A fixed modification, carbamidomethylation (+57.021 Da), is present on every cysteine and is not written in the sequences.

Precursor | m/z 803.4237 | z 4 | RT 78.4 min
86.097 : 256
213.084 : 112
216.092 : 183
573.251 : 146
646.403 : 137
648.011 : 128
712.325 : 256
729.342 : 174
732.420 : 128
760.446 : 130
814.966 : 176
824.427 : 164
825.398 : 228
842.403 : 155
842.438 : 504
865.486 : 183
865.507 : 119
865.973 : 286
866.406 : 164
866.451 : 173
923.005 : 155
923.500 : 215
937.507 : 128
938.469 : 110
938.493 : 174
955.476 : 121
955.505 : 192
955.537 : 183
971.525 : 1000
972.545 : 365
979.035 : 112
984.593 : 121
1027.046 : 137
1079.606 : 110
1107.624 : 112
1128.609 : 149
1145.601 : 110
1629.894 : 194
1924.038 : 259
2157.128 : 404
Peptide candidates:
1. (-17.03)-QVDGGLKPVFALGHSLGEVSAVSLSGALDFEK | 0.60
Measured neutral mass: 3209.666 Da
Labelled peaks: immonium L/I (86.097)

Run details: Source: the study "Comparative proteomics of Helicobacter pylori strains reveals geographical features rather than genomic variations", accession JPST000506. Recorded for this sample: organism: Helicobacter pylori. The digestion used trypsin.